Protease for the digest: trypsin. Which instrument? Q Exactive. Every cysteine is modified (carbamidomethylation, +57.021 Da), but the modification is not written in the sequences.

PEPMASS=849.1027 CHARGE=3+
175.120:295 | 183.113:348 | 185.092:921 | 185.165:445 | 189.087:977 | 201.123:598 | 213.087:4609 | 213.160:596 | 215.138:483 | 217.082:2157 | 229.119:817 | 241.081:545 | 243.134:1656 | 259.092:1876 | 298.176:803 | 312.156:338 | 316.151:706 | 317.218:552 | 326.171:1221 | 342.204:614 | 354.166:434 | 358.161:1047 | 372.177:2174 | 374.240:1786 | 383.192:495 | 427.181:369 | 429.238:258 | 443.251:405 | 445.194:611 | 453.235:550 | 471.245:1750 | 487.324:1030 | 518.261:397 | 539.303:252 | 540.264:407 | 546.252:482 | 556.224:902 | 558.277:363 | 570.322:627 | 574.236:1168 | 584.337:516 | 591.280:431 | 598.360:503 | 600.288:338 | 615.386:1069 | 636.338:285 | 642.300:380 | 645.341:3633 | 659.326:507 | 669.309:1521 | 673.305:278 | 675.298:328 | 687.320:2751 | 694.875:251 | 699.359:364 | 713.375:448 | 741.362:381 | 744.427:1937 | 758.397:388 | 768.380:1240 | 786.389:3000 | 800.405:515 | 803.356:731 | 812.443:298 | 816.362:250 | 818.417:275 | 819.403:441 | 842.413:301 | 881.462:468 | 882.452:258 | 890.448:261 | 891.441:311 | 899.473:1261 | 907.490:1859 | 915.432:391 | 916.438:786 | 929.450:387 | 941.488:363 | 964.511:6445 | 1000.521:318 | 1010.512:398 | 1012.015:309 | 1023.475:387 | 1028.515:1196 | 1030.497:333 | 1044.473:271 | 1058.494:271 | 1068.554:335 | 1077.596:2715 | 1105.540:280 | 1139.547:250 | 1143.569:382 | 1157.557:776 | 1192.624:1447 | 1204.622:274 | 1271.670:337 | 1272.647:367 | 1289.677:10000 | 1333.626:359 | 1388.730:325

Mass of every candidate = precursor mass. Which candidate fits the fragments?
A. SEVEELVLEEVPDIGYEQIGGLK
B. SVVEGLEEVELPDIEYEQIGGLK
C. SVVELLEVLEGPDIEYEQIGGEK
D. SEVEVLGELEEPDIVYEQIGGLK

It is A, SEVEELVLEEVPDIGYEQIGGLK.

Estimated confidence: 99%
Fragment matches:
1289.677	y12
964.511	y9
213.087	internal PD
645.341	y12^2+
786.389	b7
687.320	b6
1077.596	y10
372.177	internal EEL
217.082	b2
744.427	y7
259.092	internal EE
907.490	y8
374.240	y4
471.245	internal VEEL
243.134	internal EL
669.309	b6-H2O
1192.624	y11
899.473	b8
768.380	b7-H2O
326.171	internal EVP
1028.515	b9
574.236	b5
615.386	y6
358.161	internal EVE
487.324	y5
189.087	a2
185.092	internal PD-CO
556.224	b5-H2O
229.119	internal EV
1157.557	b10
316.151	b3
342.204	internal ELV
445.194	b4
201.123	internal EV-CO
213.160	internal LV
317.218	y3
241.081	internal EE-H2O
659.326	a6
598.360	y6-NH3
383.192	internal PDIG
215.138	internal EL-CO
881.462	b8-H2O
185.165	internal LV-CO
354.166	internal EEL-H2O
1010.512	b9-H2O
758.397	a7
427.181	b4-H2O
1272.647	y12-NH3
312.156	internal VPD
1271.670	y12-H2O
675.298	internal PDIGYE
1000.521	a9
636.338	y12-H2O^2+
539.303	y10^2+
694.875	y13^2+
1139.547	b10-H2O